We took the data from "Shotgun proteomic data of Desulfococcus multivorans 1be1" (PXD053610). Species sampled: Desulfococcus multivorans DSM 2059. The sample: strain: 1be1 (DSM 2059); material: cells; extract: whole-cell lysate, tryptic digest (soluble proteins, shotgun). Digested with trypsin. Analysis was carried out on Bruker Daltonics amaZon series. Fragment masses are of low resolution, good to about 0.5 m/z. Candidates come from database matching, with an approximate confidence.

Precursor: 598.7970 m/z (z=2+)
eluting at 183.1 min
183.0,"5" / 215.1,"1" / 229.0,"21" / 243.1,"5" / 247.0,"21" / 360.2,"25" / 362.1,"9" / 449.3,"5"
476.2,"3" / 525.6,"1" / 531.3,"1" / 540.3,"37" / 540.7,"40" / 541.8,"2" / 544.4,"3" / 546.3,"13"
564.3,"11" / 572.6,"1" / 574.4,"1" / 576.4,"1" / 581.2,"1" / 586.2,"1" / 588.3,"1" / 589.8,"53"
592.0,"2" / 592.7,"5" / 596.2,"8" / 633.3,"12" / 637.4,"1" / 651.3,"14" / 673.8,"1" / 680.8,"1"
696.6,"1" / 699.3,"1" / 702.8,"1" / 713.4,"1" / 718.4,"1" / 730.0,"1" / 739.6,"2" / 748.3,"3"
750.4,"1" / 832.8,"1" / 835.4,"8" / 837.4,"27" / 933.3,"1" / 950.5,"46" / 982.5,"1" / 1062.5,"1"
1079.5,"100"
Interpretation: TLFSDSWLEV
Estimated confidence: 99%
Other contenders: none in contention
Modified residues: none; Precursor error: +2.8 ppm; Source protein: Dihydropteroate synthase DHPS (dsmv_0562, S7TF77); Location: 299-308; Protein's organism: Desulfococcus multivorans; Residues the ladder does not order: T1-F3
Marked peaks:
y2	247.0
y3	360.2
y4	546.3
y5	633.3
y6	748.3
y7	835.4
b3	362.1
b4	449.3
b5	564.3
b6	651.3
b7	837.4
b8	950.5
b9	1079.5
precursor-H2O++	589.8